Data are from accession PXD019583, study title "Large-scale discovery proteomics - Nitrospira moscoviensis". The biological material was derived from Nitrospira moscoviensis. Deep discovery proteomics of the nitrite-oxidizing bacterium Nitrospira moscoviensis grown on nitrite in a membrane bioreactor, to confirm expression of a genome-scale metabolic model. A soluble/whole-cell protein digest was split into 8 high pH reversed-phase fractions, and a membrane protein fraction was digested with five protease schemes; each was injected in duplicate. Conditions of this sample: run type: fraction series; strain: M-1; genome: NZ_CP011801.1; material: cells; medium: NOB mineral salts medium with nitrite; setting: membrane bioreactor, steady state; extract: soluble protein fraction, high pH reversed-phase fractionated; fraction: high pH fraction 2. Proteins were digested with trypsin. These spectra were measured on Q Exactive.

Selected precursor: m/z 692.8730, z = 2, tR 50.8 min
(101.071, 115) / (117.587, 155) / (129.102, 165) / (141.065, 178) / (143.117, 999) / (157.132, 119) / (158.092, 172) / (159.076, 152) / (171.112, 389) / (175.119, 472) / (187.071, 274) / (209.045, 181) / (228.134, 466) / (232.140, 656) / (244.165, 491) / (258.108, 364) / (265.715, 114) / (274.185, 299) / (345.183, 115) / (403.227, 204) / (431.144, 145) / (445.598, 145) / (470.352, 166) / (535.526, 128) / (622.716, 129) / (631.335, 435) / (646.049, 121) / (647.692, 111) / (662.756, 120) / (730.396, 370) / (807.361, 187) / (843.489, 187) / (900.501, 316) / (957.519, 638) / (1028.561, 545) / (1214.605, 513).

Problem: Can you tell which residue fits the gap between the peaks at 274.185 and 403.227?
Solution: Between the peaks lies a gap of 129.042, matching glutamate (E), for which the residue mass is 129.043.

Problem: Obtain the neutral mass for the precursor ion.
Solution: A neutral mass of 1383.731 Da follows from (m/z − 1.00728) × 2.

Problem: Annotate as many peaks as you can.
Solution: 143.12 (a2) | 158.09 (y1-NH3) | 159.08 (internal GE-CO) | 171.11 (b2) | 175.12 (y1) | 187.07 (internal GE) | 228.13 (b3) | 258.11 (internal GEA) | 274.19 (y2) | 403.23 (y3) | 631.34 (y5) | 730.40 (y6) | 843.49 (y7) | 900.50 (y8) | 957.52 (y9) | 1028.56 (y10) | 1214.61 (y12)

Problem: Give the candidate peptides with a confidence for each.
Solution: AVGEAGGLVVEEVR
Estimated confidence: 99%

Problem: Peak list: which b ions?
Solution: b2 and b3.

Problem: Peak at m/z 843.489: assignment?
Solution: mz=843.489; ion=y7; description=the last 7 residues (LVVEEVR), charge 1+

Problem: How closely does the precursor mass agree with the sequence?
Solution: Referenced to the computed m/z of 692.8752, the error is -3.1 ppm.